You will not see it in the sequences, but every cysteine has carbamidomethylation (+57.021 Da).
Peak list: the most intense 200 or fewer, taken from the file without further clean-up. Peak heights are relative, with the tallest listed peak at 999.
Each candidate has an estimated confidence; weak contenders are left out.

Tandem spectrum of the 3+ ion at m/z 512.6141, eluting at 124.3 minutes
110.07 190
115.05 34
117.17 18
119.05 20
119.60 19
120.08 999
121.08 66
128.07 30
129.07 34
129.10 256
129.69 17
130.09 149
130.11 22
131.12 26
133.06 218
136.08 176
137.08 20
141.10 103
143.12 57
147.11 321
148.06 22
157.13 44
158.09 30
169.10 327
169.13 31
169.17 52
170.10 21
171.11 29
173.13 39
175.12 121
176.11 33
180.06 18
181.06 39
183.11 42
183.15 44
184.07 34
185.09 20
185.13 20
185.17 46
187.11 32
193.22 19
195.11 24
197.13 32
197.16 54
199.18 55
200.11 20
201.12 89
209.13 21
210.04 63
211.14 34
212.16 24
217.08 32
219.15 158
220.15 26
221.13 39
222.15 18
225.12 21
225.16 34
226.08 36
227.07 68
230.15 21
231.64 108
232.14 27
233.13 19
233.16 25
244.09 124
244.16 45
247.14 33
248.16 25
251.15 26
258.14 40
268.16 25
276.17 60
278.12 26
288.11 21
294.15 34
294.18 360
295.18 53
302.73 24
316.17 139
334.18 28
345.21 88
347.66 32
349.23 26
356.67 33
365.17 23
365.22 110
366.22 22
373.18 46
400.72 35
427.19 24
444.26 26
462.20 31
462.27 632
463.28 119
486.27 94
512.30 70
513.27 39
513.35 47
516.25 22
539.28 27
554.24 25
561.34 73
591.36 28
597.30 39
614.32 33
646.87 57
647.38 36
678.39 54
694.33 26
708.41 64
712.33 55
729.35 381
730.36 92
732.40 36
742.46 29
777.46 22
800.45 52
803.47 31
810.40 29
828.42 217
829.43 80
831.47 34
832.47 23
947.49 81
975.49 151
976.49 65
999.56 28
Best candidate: DQLRTDVFVPAFK (99%)
PTMs: none
Calculated mass: 1534.8144 Da
Precursor error: +4.0 ppm
Cleavages seen: 8 of 12
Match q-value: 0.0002
Source protein: Probable glutathione S-transferase 6 (gst-6, P91252)
Residues: 118-130
Neutral mass: 1534.820 Da
Identified fragments: y1 = 147.11, y2 = 294.18, y3 = 365.22, y3^2 = 183.11, y4 = 462.27, y4^2 = 231.64, y5 = 561.34, y6 = 708.41, y11^2 = 646.87, b2 = 244.09, b6 = 729.35, b7 = 828.42, b8 = 975.49, y1-18 = 129.10, y1-17 = 130.09, y2-18 = 276.17, y4-18 = 444.26, b2-18 = 226.08, b2-17 = 227.07, b5-17 = 597.30, b6-17 = 712.33, b6-17^2 = 356.67, b7-18 = 810.40, a8 = 947.49, internal PA-28 = 141.10, internal PA = 169.10, internal VP-28 = 169.13, internal VP = 197.13, internal TD = 217.08, internal VF-28 = 219.15, internal VF = 247.14, internal VPA = 268.16, internal PAF = 316.17, internal RTD = 373.18, internal LRTD = 486.27, immonium F = 120.08, immonium F 13C = 121.08, y1-18 13C = 130.11, internal PA 13C = 170.10, internal VF-28 13C = 220.15, y4^2 13C = 232.14, y2 13C = 295.18, y3 13C = 366.22, y4 13C = 463.28, b6 13C = 730.36, b7 13C = 829.43, b8 13C = 976.49

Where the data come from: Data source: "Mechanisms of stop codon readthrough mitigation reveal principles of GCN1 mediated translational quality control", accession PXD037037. Species listed for the study: Caenorhabditis elegans and Homo sapiens. The protease here was trypsin. These are HCD spectra acquired on Q Exactive HF.